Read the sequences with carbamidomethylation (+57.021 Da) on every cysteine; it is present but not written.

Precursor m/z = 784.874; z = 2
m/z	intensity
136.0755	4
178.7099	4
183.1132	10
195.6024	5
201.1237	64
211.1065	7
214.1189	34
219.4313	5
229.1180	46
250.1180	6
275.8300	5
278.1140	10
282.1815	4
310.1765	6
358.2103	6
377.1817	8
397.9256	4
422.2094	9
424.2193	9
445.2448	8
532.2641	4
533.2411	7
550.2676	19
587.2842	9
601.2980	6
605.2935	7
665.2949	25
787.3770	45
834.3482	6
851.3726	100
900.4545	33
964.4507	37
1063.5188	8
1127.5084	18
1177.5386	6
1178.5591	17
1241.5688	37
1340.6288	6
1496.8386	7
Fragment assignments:
m/z 422.2094: y3+
m/z 550.2676: y4+
m/z 665.2949: y5+
m/z 851.3726: y6+
m/z 964.4507: y7+
m/z 1127.5084: y8+
m/z 1241.5688: y9+
m/z 1340.6288: y10+
m/z 229.1180: b2+
m/z 605.2935: b5+
m/z 358.2103: y3-CH4SO+
m/z 533.2411: y4-NH3+
m/z 601.2980: y5-CH4SO+
m/z 787.3770: y6-CH4SO+
m/z 834.3482: y6-NH3+
m/z 900.4545: y7-CH4SO+
m/z 1063.5188: y8-CH4SO+
m/z 211.1065: b2-H2O+
m/z 310.1765: b3-H2O+
m/z 424.2193: b4-H2O+
m/z 587.2842: b5-H2O+
m/z 201.1237: a2+
m/z 214.1189: internal-VN
m/z 250.1180: internal-NY-CO
m/z 278.1140: internal-NY
m/z 377.1817: internal-VNY
m/z 136.0755: imm Y
Possible sequences:
1. EVVNYIWDQM(ox)QK [very strong, 99%]
PTMs: oxidation on M10 | Formula: C70H105N17O22S | Calculated monoisotopic mass: 1567.7341 Da | Matched intensity: 88% | Taxon: Trichoplusia ni | Neutral mass: 1567.733 Da | Order not shown by the fragments: E1-V2, M10-K12

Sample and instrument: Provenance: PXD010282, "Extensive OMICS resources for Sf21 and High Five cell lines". Organisms in this study: Spodoptera frugiperda and Trichoplusia ni. Conditions of this sample: strain: High Five; material: cells; extract: tryptic peptides, high pH reversed-phase prefractionated; method: MaxQuant Andromeda peak list, HCD FTMS. The digestion used trypsin. The peak lists were processed by MaxQuant, which moves fragments of known charge to their 1+ m/z.